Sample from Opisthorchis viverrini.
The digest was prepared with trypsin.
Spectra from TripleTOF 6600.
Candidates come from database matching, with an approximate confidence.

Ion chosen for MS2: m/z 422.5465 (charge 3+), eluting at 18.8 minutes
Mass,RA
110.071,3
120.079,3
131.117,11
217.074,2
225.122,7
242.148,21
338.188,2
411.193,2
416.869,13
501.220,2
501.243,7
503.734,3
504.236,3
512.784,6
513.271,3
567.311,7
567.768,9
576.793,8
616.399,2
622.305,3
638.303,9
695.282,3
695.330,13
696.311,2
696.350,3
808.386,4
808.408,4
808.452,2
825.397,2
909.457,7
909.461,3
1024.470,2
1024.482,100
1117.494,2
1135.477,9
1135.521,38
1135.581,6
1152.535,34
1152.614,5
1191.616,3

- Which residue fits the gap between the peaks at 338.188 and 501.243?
  It works out to 163.055, which fits tyrosine (Y) (residue mass 163.063).

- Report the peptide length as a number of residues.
  Residue count: 10.

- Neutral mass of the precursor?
  (m/z − 1.00728) × 3 = 1264.618 Da.

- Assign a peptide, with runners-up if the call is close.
    LQDTLGHYYR, high

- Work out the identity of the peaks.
  m/z 110.071: immonium H
m/z 225.122: b2-NH3+
m/z 242.148: b2+
m/z 338.188: y2+
m/z 416.869: prec-NH3+++
m/z 501.243: y3+
m/z 503.734: y8-H2O++
m/z 504.236: y8-NH3++
m/z 567.768: y9-H2O++
m/z 638.303: y4+
m/z 695.330: y5+
m/z 808.408: y6+
m/z 909.457: y7+
m/z 1024.482: y8+
m/z 1135.521: y9-NH3+
m/z 1152.535: y9+

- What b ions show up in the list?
  b2.

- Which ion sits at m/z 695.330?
  The peak at m/z 695.330 is y5+: the last 5 residues (GHYYR), charge 1+.

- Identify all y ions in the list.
  y2, y3, y4, y5, y6, y7, y8 and y9.

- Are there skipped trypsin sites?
  None were missed.